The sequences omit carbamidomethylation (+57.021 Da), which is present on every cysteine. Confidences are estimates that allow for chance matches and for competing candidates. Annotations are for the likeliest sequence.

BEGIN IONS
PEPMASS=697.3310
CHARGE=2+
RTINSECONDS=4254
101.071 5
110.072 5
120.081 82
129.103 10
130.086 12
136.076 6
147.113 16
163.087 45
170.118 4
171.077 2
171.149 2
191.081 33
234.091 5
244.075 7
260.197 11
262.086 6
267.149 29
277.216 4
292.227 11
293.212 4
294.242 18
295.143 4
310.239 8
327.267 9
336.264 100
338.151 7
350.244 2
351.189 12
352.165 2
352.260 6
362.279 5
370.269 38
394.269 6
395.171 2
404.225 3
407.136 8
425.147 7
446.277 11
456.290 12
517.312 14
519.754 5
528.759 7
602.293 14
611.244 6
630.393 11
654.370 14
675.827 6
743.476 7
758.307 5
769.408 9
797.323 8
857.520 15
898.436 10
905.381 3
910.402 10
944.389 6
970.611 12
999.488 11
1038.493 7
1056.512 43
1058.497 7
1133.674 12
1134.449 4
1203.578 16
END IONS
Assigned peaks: y1 +K 147.113 | y2 +I 260.197 | y3 +W 446.277 | y4 +A 517.312 | y5 +H 654.370 | y6 +D 769.408 | y7 +E 898.436 | y8 +T 999.488 | y9 +G 1056.512 | y9++ 528.759 | y10 +F 1203.578 | y10++ 602.293 | b1 +(+43.01)-F 191.081 | b2 +F 338.151 | b3 +G 395.171 | y1-H2O 129.103 | y1-NH3 130.086 | y9-H2O 1038.493 | y9-H2O++ 519.754 | a1 163.087 | immonium H 110.072 | immonium F 120.081
Hits:
1. (+43.01)-FFGTEDHAWIK [confident]
PTMs: carbamylation on the N-terminus
Precursor error: +0.9 ppm
Intensity explained: 47%
Backbone bonds with an ion: 10 of 10
Source protein: Cytokine-like nuclear factor N-PAC (GLYR1, Q49A26)
Organism: Homo sapiens
Residues whose order the peaks leave open: none

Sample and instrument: Species of origin: Homo sapiens. Recorded for this sample: strain: U2OS; treatment: hydroxyurea; time: 24 h; extract: His10-SUMO-2 conjugate purification (denaturing). Digest: trypsin. MS2 fragmentation method: HCD.